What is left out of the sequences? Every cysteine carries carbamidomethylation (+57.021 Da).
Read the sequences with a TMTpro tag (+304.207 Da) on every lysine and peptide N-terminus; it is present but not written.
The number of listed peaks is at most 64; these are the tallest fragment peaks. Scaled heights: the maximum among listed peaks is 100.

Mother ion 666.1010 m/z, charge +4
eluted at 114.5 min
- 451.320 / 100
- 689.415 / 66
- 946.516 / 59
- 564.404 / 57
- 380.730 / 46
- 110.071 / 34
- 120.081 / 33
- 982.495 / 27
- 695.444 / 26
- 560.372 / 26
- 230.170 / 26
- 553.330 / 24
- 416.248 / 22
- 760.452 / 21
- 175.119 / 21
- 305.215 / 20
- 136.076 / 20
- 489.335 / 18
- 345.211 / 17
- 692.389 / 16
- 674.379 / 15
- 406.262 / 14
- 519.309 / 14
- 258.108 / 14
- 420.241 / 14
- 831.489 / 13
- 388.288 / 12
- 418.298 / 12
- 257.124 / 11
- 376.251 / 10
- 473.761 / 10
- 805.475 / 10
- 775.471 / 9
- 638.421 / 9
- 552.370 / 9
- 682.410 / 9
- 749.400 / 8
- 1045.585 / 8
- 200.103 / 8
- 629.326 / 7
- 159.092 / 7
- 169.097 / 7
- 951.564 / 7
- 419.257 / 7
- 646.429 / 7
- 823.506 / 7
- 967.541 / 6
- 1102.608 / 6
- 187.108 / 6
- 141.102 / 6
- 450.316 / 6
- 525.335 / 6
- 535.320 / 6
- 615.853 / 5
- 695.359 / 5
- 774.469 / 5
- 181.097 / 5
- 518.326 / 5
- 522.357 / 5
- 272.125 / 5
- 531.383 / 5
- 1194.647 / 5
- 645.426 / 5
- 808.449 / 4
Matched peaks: 175.12 (y(1)), 629.33 (y(5)), 982.50 (y(9)), 419.26 (b(1)), 518.33 (b(2)), 692.39 (b(4)), 805.48 (b(5)), 674.38 (b(4)-H2O), 120.08 (imm F), 305.22 (intact tag)
Peptide call: NVSSILGFDSNQLPANAPIEDR
Probability correct: 0.90
PTMs: only the fixed ones
Elemental formula: C109[13C]7H186N30[15N]2O39
Theoretical neutral mass: 2660.3730 Da
Explained intensity: 16%
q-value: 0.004
From protein: [Pyruvate dehydrogenase [acetyl-transferring]]-phosphatase 1, mitochondrial (PDP1, Q9P0J1)
Species: Homo sapiens
Neutral mass: 2660.375 Da

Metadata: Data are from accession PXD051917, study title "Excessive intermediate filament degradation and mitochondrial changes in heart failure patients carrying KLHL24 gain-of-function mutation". Sampled organism(s): Homo sapiens. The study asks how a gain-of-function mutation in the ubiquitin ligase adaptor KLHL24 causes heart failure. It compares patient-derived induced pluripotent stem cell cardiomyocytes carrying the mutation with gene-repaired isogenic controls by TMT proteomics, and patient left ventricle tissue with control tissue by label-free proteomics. The peptides come from proteins digested with trypsin. Spectra from Orbitrap Exploris 480, fragmentation method HCD.